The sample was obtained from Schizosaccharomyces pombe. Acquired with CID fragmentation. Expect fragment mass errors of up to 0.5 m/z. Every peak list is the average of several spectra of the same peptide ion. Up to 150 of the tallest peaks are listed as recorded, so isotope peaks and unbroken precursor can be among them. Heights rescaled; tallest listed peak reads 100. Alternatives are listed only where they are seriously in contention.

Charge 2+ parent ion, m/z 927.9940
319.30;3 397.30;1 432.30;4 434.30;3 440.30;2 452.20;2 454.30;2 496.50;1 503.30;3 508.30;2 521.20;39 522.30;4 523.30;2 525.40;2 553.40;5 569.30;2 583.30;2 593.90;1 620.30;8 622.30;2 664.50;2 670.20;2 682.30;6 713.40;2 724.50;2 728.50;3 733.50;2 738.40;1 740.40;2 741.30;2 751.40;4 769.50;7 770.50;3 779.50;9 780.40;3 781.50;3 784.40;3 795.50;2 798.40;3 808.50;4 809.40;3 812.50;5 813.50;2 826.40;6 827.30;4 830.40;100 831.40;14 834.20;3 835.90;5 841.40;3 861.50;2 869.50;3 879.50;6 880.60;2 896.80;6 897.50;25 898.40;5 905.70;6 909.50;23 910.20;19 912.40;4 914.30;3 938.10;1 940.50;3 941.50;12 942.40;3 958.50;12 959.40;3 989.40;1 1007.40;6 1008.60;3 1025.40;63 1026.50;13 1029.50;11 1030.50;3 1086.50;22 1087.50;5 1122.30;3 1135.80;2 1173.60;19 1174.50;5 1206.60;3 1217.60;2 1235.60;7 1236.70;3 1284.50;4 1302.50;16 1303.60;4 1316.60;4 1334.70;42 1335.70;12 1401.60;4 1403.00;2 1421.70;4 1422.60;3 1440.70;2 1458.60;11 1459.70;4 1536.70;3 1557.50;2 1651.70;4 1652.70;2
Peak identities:
ion	m/z
b4	397.30
y4	434.30
b5	454.30
y5	521.20
y5 iso1	522.30
b6	553.40
y6	620.30
b7	682.30
b8-H2O	751.40
b8	769.50
b8 iso1	770.50
y16++	779.50
a9	798.40
b9-H2O	808.50
b9	826.40
b9 iso1	827.30
y8	830.40
y8 iso1	831.40
y17++	835.90
a10	869.50
b10-H2O	879.50
b10-H2O iso1	880.60
b10	897.50
b10 iso1	898.40
y9-H2O	940.50
y9-NH3	941.50
y9-NH3 iso1	942.40
y9	958.50
y9 iso1	959.40
b11	1025.40
b11 iso1	1026.50
y10	1029.50
y10 iso1	1030.50
y11	1086.50
y11 iso1	1087.50
y12	1173.60
y12 iso1	1174.50
b13	1235.60
b13 iso1	1236.70
y13-H2O	1284.50
y13	1302.50
y13 iso1	1303.60
b14	1334.70
b14 iso1	1335.70
y14	1401.60
b15	1421.70
b15 iso1	1422.60
y15-H2O	1440.70
y15	1458.60
y15 iso1	1459.70
Peptide call: LAIVGVESGAQPLVSDDGK
Estimated probability: 99%
Could also be: -
PTMs: none
Formula: C80H135N21O29
Calculated monoisotopic mass: 1853.9735 Da
Backbone bonds with an ion: 13 of 18
Source protein: Probable asparagine synthetase [glutamine-hydrolyzing] (asn1, P78753)
Protein's organism: Schizosaccharomyces pombe
Stretches of unproven order: L1-A2, P12-L13, D16-K19